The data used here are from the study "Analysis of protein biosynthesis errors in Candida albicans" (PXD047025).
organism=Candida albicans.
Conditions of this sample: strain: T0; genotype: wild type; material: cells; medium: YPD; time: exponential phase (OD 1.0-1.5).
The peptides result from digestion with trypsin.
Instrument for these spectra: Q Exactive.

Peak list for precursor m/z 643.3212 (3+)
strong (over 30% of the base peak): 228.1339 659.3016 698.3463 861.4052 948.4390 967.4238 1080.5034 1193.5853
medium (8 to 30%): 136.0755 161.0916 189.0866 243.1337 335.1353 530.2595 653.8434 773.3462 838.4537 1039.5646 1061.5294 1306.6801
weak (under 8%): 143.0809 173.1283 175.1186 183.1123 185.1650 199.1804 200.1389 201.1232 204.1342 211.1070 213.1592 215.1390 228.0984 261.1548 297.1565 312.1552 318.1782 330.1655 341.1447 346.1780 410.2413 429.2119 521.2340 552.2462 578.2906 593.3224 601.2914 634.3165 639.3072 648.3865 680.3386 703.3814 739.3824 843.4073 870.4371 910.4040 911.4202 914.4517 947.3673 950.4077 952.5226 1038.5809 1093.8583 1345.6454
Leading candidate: TSGNYVIIIGHNPDENK[Carbamidomethyl]
Confidence: 0.60
Runners-up: TSGNYVIIIGHNPDE[Carbamidomethyl]NK (0.10)
Observed mass: 1926.942 Da
Explained peaks for the leading candidate: imm. Y (136.08), a2 (161.09), b2 (189.09), y1 (204.13), b3-H2O (228.10), y2 (318.18), int GNY (335.14), y3-H2O (429.21), y11^2 (653.84), y5 (659.30), y12^2 (703.38), y6 (773.35), y15^2 (870.44), y7 (910.40), y8-NH3 (950.41), y8 (967.42), y9 (1080.50), y10 (1193.59), y11 (1306.68)